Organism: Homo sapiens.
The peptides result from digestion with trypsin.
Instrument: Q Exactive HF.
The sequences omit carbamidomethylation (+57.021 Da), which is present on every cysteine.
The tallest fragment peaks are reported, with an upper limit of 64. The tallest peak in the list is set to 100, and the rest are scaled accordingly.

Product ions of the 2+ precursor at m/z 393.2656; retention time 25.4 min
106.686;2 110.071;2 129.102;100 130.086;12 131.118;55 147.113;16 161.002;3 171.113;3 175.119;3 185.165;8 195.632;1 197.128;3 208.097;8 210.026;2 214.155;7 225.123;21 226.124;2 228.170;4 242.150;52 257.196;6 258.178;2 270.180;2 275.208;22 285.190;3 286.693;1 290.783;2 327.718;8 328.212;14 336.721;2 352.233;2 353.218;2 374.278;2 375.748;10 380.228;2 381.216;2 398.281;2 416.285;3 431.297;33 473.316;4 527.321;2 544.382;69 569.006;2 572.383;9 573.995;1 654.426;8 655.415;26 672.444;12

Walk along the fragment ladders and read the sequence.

A neutral mass of 784.517 Da follows from the precursor at m/z 393.2656 with charge 2+.

y ladder as read from the C-terminus, with water plus a proton (19.018) as the base:
y1 147.113: +128.095 = K
y2 275.208: +128.095 = K
y3 374.278: +99.070 = V
y4 431.297: +57.019 = G
y5 544.382: +113.085 = L/I
y6 672.444: +128.062 = Q
What is left from the last y ion to MH+: 113.08 = L/I

The matched peptide is LQIGVKK, calculated mass 784.517 Da. The steps do not tell L from I, so the letters chosen there are not shown by the ladders.

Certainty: 99%
Fragment assignments: {"129.102": "y1-H2O+", "130.086": "y1-NH3+", "147.113": "y1+", "171.113": "internal IG", "214.155": "a2+", "225.123": "b2-NH3+", "226.124": "b2-NH3+ isotope", "228.170": "internal VK", "242.150": "b2+", "257.196": "y2-H2O+", "258.178": "y2-NH3+", "270.180": "internal IGV", "275.208": "y2+", "285.190": "internal GVK", "328.212": "y6-NH3++", "336.721": "y6++", "374.278": "y3+", "431.297": "y4+", "544.382": "y5+", "655.415": "y6-NH3+", "672.444": "y6+"}